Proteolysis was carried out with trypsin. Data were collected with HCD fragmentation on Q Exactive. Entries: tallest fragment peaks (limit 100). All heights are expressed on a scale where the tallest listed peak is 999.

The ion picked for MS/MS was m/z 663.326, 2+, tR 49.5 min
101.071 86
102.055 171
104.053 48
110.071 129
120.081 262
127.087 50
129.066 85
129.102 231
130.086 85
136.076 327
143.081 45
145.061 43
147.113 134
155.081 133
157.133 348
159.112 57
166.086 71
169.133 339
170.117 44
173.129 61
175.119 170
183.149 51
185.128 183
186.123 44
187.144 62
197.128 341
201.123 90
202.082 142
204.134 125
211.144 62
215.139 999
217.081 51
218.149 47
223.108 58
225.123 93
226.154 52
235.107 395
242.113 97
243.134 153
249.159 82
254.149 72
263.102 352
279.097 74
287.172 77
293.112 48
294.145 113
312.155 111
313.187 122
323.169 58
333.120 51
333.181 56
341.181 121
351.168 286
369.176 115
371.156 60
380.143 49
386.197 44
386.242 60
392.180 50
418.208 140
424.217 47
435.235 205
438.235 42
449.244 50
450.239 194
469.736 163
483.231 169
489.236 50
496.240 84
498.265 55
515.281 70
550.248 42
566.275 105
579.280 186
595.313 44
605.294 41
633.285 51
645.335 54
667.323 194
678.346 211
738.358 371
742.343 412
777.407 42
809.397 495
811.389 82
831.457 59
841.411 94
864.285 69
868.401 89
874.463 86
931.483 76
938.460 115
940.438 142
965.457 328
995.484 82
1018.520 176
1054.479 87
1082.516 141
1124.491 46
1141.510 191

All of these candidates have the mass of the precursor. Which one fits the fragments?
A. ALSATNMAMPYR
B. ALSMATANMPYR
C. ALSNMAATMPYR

Pick C, ALSNMAATMPYR. Count the b and y ions that match: 6 for A, 6 for B and 10 for C.

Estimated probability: 90%
Labelled peaks: 809.40 (y7), 738.36 (y6), 157.13 (a2), 136.08 (Imm-Y), 435.24 (y3), 667.32 (y5), 1141.51 (y10), 185.13 (b2), 175.12 (y1), 940.44 (y8), 418.21 (y3-NH3), 369.18 (b4-NH3), 566.28 (y4), 1054.48 (y9), 254.15 (b3-H2O), 333.12 (SNM internal), 104.05 (Imm-M), 1124.49 (y10-NH3)
Likely also present: EISGPVYEVM(+15.99)GK/2 at m/z 662.83, with 147.11 (y1), 204.13 (y2), 243.13 (b2), 351.17 (y3), 450.24 (y4), 579.28 (y5), 742.34 (y6), 841.41 (y7), 938.46 (y8), 995.48 (y9), 1082.52 (y10)